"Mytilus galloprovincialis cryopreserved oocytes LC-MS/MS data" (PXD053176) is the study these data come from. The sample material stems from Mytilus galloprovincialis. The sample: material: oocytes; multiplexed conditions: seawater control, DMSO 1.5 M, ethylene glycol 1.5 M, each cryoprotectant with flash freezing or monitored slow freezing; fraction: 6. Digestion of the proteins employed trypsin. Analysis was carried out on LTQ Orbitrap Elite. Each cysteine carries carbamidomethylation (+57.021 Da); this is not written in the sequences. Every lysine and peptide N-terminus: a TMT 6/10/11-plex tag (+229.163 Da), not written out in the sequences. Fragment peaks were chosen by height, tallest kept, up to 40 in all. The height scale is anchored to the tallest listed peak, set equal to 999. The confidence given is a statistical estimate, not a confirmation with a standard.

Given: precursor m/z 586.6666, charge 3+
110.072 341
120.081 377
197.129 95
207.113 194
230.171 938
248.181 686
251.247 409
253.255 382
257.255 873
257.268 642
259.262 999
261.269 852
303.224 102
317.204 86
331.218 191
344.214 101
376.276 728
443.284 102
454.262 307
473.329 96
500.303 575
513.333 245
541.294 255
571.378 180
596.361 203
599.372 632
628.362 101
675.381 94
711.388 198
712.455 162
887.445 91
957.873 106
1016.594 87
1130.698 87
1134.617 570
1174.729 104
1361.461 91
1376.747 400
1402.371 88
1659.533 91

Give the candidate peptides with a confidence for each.
1. NVGVLTSFDGYK, almost certain

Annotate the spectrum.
[(376.276, "y1 +K"), (596.361, "y3 +GY"), (711.388, "y4 +D"), (344.214, "b1 +N"), (443.284, "b2 +V"), (500.303, "b3 +G"), (599.372, "b4 +V"), (712.455, "b5 +L"), (571.378, "a4"), (120.081, "imm. F"), (230.171, "whole tag")]

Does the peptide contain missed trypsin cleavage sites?
The peptide contains none.

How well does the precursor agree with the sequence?
The mass error is +0.8 ppm, as the calculated m/z is 586.6661.

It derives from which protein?
Vitellogenin domain-containing protein (MGAL_10B068583, A0A8B6DJL7), residues 1639 to 1650.